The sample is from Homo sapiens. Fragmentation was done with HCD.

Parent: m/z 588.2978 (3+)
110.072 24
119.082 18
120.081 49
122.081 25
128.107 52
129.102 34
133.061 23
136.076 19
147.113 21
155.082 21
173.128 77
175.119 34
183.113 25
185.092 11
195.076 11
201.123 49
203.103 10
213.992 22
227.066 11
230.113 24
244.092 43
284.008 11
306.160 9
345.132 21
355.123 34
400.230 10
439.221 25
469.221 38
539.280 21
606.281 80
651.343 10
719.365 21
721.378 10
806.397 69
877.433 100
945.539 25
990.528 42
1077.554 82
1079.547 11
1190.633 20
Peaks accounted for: 175.119: y1+ +R, 306.160: y2+ +M, 469.221: y3+ +Y, 606.281: y4+ +H, 719.365: y5+ +I, 806.397: y6+ +S, 877.433: y7+ +A, 439.221: y7++, 1077.554: y9+ +SL, 539.280: y9++, 1190.633: y10+ +L, 201.123: b2+ +VT, 651.343: y11-NH3++, 183.113: b2-H2O+, 173.128: a2+, 244.092: DQ internal, 110.072: imm. H, 136.076: imm. Y
Best match: VTEDQLSLASIHYMR
Match probability: 0.99
Modified residues: none; Chemical formula: C76H123N21O25S; Monoisotopic mass: 1761.8720 Da; Precursor mass error: -0.2 ppm; Bond coverage: 10 of 14; Protein match: Intraflagellar transport protein 56 (IFT56, A0AVF1); Organism: Homo sapiens; Measured neutral mass: 1761.872 Da